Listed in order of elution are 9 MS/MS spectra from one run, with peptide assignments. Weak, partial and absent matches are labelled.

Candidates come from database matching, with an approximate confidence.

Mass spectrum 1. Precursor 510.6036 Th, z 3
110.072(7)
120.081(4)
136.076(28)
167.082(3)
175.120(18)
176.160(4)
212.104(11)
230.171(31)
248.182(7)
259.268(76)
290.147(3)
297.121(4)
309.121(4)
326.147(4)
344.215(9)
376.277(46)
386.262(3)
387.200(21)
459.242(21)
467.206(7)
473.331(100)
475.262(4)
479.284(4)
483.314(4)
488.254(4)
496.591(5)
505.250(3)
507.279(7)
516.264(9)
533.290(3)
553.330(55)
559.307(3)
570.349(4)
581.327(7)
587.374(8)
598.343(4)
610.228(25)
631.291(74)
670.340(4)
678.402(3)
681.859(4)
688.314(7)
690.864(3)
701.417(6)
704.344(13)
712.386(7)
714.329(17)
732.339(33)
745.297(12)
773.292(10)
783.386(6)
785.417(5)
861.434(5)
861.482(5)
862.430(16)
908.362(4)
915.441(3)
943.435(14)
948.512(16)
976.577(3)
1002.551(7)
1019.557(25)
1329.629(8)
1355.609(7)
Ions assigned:
- 376.277: y1 +K(tmt)
- 473.331: y2 +P
- 587.374: y3 +N
- 701.417: y4 +N
- 344.215: b1 +(tmt)-N
- 459.242: b2 +N(deam)
- 516.264: b3 +G
- 631.291: b4 +D
- 732.339: b5 +T
- 943.435: b7 +PN
- 570.349: y3-NH3
- 714.329: b5-H2O
- 704.344: a5
- 915.441: a7
- 326.147: int. PNN
- 230.171: whole tag
Matches: {"(tmt)-NN(deam)GDTPNNPK(tmt)": "98%"}
From protein: Alkaline phosphatase 4 (phoA, P19406); Protein's organism: Bacillus subtilis

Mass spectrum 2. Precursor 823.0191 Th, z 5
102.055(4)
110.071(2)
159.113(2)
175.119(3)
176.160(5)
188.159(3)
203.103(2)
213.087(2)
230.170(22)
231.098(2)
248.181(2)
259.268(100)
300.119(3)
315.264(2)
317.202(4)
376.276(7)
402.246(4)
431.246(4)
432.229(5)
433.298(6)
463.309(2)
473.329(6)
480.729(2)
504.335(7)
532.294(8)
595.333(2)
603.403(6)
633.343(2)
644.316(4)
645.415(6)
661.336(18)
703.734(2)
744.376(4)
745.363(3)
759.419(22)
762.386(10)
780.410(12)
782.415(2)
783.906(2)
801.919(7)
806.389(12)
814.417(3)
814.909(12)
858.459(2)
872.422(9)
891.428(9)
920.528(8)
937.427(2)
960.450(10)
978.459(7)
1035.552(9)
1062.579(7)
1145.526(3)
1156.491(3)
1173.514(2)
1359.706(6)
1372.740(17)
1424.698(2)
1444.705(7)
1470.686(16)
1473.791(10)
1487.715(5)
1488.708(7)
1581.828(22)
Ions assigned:
- 376.276: y1 +K(tmt)
- 433.298: y2 +G
- 504.335: y3 +A
- 603.403: y4 +V
- 920.528: y7 +TTD
- 1035.552: y8 +D
- 317.202: b1 +(tmt)-S
- 431.246: b2 +N
- 532.294: b3 +T
- 661.336: b4 +E
- 762.386: b5 +T
- 891.428: b6 +E
- 978.459: b7 +S
- 644.316: b4-NH3
- 744.376: b5-H2O
- 745.363: b5-NH3
- 960.450: b7-H2O
- 633.343: a4
- 102.055: immonium E
- 110.071: immonium H
- 230.170: whole tag
Matches: {"(tmt)-SNTETESVNTETQTHN(deam)K(tmt)ENK(tmt)N(deam)DTTDVAGK(tmt)": "15%", "(tmt)-SNTETESVNTETQTHNK(tmt)EN(deam)K(tmt)N(deam)DTTDVAGK(tmt)": "15%", "(tmt)-SNTETESVN(deam)TETQTHNK(tmt)ENK(tmt)N(deam)DTTDVAGK(tmt)": "15%", "(tmt)-SNTETESVNTETQTHN(deam)K(tmt)EN(deam)K(tmt)NDTTDVAGK(tmt)": "10%", "something else": "45%"}
Positional isomers that this scan does not fully resolve.

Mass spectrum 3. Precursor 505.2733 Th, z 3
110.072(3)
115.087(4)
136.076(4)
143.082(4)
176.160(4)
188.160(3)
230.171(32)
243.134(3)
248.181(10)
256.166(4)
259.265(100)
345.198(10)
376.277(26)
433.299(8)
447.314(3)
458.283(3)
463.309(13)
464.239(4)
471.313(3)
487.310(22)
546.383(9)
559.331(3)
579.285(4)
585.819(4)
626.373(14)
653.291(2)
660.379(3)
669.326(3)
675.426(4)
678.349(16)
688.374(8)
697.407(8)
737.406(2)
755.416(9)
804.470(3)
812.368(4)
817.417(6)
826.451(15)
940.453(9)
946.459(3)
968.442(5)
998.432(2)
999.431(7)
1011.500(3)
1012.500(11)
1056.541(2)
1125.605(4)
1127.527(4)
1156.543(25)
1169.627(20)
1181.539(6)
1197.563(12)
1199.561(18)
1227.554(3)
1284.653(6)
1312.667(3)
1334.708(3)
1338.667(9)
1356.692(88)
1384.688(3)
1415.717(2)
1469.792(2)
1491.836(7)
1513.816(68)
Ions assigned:
- 376.277: y1 +K(tmt)
- 433.299: y2 +G
- 546.383: y3 +L
- 697.407: y4 +E(na)
- 826.451: y5 +E
- 1056.541: y7 +TE
- 1169.627: y8 +L
- 345.198: b1 +(tmt)-D
- 458.283: b2 +L
- 559.331: b3 +T
- 688.374: b4 +E
- 817.417: b5 +E
- 968.442: b6 +E(na)
- 660.379: a4
- 940.453: a6
- 1513.816: precursor
- 230.171: whole tag
Matches: {"(tmt)-DLTEEELGK(tmt) + a sodium ion in place of a proton (+21.982 Da) (site open)": "90%"}
From protein: Small ribosomal subunit protein uS13 (rpsM, P20282); Protein's organism: Bacillus subtilis

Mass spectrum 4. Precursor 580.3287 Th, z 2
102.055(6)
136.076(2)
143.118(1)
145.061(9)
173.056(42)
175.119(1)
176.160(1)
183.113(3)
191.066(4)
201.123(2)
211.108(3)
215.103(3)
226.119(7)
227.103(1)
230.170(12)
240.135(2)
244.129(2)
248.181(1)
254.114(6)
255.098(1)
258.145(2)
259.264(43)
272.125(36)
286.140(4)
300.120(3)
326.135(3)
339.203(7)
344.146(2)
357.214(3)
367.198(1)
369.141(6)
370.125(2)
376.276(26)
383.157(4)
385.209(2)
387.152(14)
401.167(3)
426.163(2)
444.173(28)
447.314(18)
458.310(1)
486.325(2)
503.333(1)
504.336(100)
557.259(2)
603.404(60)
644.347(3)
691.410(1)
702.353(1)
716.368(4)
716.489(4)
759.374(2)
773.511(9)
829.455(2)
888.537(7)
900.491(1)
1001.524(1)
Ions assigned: no assignments
Matches: unknown

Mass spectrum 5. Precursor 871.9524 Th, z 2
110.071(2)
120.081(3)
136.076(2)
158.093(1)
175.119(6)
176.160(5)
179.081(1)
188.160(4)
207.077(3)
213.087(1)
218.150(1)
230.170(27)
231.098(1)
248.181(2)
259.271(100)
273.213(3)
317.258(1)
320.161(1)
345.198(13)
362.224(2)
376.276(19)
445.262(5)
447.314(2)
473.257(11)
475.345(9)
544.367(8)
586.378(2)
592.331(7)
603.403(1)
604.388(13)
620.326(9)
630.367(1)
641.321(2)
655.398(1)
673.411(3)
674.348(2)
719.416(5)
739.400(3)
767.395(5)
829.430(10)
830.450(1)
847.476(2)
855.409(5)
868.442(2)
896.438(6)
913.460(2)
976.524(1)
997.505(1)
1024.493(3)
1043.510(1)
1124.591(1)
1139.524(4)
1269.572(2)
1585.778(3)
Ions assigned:
- 376.276: y1 +K(tmt)
- 475.345: y2 +V
- 604.388: y3 +E
- 719.416: y4 +N(deam)
- 847.476: y5 +Q
- 976.524: y6 +E
- 345.198: b1 +(tmt)-D
- 473.257: b2 +Q
- 620.326: b3 +F
- 767.395: b4 +F
- 896.438: b5 +E
- 1024.493: b6 +Q
- 1139.524: b7 +N(deam)
- 586.378: y3-H2O
- 830.450: y5-NH3
- 445.262: a2
- 592.331: a3
- 739.400: a4
- 868.442: a5
- 120.081: immonium F
- 230.170: whole tag
Matches: {"(tmt)-DQFFEQN(deam)EVK(tmt)": "99%"}
From protein: Dihydrolipoyllysine-residue succinyltransferase component of 2-oxoglutarate dehydrogenase complex (odhB, P16263); Protein's organism: Bacillus subtilis

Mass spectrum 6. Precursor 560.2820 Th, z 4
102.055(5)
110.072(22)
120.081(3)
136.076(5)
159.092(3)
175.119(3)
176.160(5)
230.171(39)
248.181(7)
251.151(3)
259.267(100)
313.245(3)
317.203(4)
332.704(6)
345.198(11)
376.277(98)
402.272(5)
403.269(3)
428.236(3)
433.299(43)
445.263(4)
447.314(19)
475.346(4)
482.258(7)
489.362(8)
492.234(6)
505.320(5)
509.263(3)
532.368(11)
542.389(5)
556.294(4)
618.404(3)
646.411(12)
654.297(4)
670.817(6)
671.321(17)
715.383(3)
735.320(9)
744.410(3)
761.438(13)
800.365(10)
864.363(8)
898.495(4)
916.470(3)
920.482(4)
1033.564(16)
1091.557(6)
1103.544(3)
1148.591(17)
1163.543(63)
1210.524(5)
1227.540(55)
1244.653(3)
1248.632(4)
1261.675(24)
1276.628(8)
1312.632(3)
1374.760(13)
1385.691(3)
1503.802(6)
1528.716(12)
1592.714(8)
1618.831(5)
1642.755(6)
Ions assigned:
- 376.277: y1 +K(tmt)
- 433.299: y2 +G
- 532.368: y3 +V
- 646.411: y4 +N
- 761.438: y5 +D
- 898.495: y6 +H
- 1148.591: y8 +D(na)L
- 1261.675: y9 +L
- 1374.760: y10 +L
- 1503.802: y11 +E
- 1618.831: y12 +D
- 345.198: b1 +(tmt)-D
- 492.234: b2 +M(ox)
- 735.320: b4 +QD
- 864.363: b5 +E
- 1227.540: b8 +LLD(na)
- 1592.714: b11 +LHD
- 744.410: y5-NH3
- 1244.653: y9-NH3
- 428.236: b2-CH4SO
- 556.294: b3-CH4SO
- 671.321: b4-CH4SO
- 800.365: b5-CH4SO
- 1163.543: b8-CH4SO
- 1210.524: b8-NH3
- 1276.628: b9-CH4SO
- 1528.716: b11-CH4SO
- 1642.755: b12-CH4SO
- 317.203: a1
- 251.151: int. LH
- 102.055: immonium E
- 110.072: immonium H
- 230.171: whole tag
Matches: {"(tmt)-DM(ox)QDELLDLHDNVGK(tmt) with a sodium ion in place of a proton (+21.982 Da); the site is not settled": "90%"}
From protein: Glycine betaine transport ATP-binding protein OpuAA (opuAA, P46920); Protein's organism: Bacillus subtilis

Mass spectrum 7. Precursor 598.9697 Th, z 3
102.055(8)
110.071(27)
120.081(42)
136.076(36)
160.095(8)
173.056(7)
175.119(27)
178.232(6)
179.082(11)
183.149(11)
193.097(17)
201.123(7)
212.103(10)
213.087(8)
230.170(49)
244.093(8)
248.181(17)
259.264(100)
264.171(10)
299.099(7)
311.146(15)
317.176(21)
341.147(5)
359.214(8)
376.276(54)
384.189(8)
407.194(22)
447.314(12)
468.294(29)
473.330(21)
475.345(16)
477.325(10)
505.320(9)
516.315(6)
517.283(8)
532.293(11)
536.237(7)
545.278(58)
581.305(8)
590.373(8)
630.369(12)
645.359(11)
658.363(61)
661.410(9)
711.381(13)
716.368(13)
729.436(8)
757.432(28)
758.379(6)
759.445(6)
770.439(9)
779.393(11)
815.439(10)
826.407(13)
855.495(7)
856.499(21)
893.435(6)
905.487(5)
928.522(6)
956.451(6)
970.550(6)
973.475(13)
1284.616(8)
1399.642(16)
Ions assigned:
- 175.119: y1 +R
- 532.293: y4 +PIM(ox)
- 359.214: b1 +(tmt)-E
- 545.278: b3 +GE
- 658.363: b4 +L
- 757.432: b5 +V
- 468.294: y4-CH4SO
- 826.407: y7-CH4SO
- 973.475: y8-CH4SO
- 517.283: a3
- 630.369: a4
- 729.436: a5
- 102.055: immonium E
- 120.081: immonium F
- 230.170: whole tag
Matches: {"(tmt)-EGELVFNN(deam)EPIM(ox)R with an M+1 precursor": "45%", "(tmt)-EGELVFN(deam)NEPIM(ox)R with an M+1 precursor": "45%"}
From protein: Nicotinate phosphoribosyltransferase (pncB, O32090); Protein's organism: Bacillus subtilis

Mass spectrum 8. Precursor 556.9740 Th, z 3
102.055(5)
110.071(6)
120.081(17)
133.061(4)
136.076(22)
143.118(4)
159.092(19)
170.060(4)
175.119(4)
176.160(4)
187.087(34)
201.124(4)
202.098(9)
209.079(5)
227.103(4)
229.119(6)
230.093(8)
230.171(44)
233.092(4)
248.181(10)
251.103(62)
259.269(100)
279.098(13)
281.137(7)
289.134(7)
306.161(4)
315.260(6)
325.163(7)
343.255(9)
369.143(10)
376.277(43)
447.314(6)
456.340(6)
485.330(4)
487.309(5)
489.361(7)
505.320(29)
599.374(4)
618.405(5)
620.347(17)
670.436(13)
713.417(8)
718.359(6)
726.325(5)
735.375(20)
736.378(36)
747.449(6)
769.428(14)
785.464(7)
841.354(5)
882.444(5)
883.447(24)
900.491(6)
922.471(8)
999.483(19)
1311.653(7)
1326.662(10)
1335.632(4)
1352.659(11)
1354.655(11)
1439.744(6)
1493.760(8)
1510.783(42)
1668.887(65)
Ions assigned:
- 376.277: y1 +K(tmt)
- 489.361: y2 +L
- 618.405: y3 +E
- 747.449: y4 +E
- 999.483: y6 +D(na)D
- 1326.662: y9 +LVD
- 343.255: b1 +(tmt)-I
- 456.340: b2 +L
- 670.436: b4 +VD
- 922.471: b6 +D(na)D
- 315.260: a1
- 102.055: immonium E
- 230.171: whole tag
Matches: {"(tmt)-ILVDDDEELK(tmt) with a sodium ion in place of a proton (+21.982 Da) (unlocalised)": "40%", "something else": "60%"}

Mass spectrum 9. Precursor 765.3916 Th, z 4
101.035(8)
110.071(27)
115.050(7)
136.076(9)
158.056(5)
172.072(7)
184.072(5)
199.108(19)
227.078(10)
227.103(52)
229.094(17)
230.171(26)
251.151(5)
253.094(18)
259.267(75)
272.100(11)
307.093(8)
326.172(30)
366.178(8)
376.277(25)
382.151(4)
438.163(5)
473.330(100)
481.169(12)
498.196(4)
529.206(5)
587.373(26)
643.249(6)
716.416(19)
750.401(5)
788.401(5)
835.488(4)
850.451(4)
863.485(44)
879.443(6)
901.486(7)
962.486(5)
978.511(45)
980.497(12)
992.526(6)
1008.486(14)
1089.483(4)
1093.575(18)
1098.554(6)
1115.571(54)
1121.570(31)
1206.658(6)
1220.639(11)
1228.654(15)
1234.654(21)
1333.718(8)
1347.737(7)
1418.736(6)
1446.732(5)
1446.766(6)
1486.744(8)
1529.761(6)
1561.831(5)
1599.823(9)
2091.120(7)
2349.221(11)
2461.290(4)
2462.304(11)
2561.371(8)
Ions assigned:
- 376.277: y1 +K(tmt)
- 750.401: y4 +P(ox)C(cam)T
- 863.485: y5 +L
- 1418.736: y10
- 901.486: b6
- 1234.654: b9 +VFS
- 1098.554: b17++
- 110.071: immonium H
- 136.076: immonium Y
- 230.171: whole tag
Matches: {"(tmt)-QALPFDVFSYENIMSSHLP(ox)C(cam)TK(tmt)": "35%", "something else": "65%"}

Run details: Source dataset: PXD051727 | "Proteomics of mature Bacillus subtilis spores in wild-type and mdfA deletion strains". Species: Bacillus subtilis PY79. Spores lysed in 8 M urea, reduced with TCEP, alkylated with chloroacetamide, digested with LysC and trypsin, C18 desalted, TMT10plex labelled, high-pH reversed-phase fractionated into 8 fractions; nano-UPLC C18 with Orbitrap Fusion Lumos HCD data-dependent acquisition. Sample conditions: strain: PY79; material: mature spores; extract: high pH reversed-phase peptide fraction; fraction: 1. Enzyme used for proteolysis: trypsin.